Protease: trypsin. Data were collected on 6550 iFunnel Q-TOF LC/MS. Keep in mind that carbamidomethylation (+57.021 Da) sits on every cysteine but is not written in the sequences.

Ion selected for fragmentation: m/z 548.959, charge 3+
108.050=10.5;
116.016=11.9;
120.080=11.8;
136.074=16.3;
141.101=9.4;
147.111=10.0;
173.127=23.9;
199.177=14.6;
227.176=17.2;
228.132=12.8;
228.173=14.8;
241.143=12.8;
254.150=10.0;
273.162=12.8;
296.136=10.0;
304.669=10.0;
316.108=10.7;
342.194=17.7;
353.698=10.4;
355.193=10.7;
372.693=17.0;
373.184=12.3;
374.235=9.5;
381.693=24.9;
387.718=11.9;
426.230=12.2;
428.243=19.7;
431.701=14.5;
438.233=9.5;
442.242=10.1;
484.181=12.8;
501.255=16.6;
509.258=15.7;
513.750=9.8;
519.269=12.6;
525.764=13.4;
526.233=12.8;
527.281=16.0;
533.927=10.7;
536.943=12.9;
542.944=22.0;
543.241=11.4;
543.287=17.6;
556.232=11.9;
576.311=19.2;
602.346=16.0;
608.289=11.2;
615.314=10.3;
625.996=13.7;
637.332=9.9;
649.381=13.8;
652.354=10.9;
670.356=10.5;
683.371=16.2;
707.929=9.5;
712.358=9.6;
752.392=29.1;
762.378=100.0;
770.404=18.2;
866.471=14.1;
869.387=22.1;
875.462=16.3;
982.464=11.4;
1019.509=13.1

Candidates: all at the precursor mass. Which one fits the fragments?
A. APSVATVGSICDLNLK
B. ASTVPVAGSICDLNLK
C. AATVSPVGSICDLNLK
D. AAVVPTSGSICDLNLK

A, which is APSVATVGSICDLNLK.

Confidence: 0.99
Peaks accounted for: a2 (141.101), y1 (147.111), a3 (228.132), b4 (355.193), y6-H2O++ (372.693), y6-NH3++ (373.184), y3 (374.235), y6++ (381.693), b5 (426.230), y7++ (438.233), y9-H2O++ (501.255), b6-H2O (509.258), b6 (527.281), precursor-H2O+++ (542.944), precursor-NH3+++ (543.287), y5 (602.346), y12-NH3++ (637.332), b8 (683.371), b9-H2O (752.392), y6 (762.378), b9 (770.404), y7 (875.462), y9 (1019.509)